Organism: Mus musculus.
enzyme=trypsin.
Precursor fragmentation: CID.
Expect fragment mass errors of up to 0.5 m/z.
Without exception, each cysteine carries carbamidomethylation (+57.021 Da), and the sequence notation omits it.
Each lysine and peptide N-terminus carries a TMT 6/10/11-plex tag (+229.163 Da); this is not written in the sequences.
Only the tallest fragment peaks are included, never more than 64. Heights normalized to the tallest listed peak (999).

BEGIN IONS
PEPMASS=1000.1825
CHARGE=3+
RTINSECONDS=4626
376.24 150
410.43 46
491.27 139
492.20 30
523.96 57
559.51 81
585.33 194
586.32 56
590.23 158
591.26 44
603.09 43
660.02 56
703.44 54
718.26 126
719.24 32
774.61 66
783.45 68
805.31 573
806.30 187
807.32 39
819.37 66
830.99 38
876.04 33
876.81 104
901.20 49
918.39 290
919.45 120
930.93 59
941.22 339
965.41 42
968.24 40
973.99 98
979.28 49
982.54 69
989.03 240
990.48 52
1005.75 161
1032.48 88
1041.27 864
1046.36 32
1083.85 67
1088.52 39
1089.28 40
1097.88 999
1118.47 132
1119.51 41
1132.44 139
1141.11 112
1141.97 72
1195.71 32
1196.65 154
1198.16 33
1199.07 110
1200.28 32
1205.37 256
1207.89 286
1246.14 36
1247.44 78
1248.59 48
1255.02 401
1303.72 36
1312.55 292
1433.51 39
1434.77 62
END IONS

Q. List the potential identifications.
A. LIEPHVQASNSCWEEAISQVDK, firm

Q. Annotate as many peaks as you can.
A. y1 376.24; y2 491.27; y3 590.23; y4 718.26; y5 805.31; y8 1118.47; y9 1247.44; y10 1433.51; y19^2 1207.89; b3 585.33; b5 819.37; b7 1046.36; b11^2 703.44; b12^2 783.45; b13^2 876.81; b15^2 1005.75; b17^2 1097.88; b18^2 1141.11; b19^2 1205.37; b20^2 1255.02; b21^2 1312.55; b17-18^2 1088.52; b8^2 or y8^2 559.51; y6 or b6 918.39; y14^2 or b14^2 941.22; y16^2 or b16^2 1041.27; b18-17^2 or b18-18^2 1132.44; y19-17^2 or y19-18^2 1199.07; y2 iso1 492.20; b3 iso1 586.32; y3 iso1 591.26; y4 iso1 719.24; y5 iso1 806.30; y8 iso1 1119.51; y9 iso1 1248.59

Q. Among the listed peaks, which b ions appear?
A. b3, b5, b7, b11, b12, b13, b15, b17, b18, b19, b20 and b21.

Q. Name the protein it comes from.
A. Vezatin (Vezt, Q3ZK22), residues 477 to 498.

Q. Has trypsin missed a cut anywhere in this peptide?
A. No site was missed.